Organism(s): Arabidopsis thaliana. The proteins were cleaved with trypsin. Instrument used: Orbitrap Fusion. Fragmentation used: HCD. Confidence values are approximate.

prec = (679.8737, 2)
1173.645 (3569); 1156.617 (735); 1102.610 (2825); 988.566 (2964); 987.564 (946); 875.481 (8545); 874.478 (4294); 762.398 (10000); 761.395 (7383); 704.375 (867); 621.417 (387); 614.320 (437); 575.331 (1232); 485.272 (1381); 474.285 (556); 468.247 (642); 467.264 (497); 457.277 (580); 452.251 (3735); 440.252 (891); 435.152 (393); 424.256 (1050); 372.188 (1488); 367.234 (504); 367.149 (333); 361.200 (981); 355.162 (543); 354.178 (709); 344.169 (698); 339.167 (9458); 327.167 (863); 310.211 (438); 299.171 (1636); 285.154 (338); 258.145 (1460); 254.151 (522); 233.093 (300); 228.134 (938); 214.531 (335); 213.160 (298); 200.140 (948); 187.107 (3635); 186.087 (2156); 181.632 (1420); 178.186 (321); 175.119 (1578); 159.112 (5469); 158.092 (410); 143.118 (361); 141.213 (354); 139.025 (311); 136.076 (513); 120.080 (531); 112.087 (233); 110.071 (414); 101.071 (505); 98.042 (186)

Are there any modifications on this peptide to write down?
No, none.

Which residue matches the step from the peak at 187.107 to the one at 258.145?
The spacing comes out at 71.038. That corresponds to alanine (A), residue mass 71.037.

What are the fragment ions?
| m/z | ion |
|---|---|
| 175.119 | y1 +R |
| 361.200 | y2 +W |
| 474.285 | y3 +I |
| 575.331 | y4 +T |
| 704.375 | y5 +E |
| 761.395 | y6 +G |
| 874.478 | y7 +L |
| 987.564 | y8 +L |
| 187.107 | b2 +SV |
| 258.145 | b3 +A |
| 372.188 | b4 +N |
| 485.272 | b5 +L |
| 158.092 | y1-NH3 |
| 344.169 | y2-NH3 |
| 354.178 | b4-H2O |
| 355.162 | b4-NH3 |
| 467.264 | b5-H2O |
| 468.247 | b5-NH3 |
| 159.112 | a2 |
| 457.277 | a5 |
| 285.154 | VAN internal |
| 299.171 | ANL internal |
| 112.087 | Imm-R-NH3 |

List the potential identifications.
SVANLLGETIWR
ID confidence: near certain, 99%
Alternatives: none found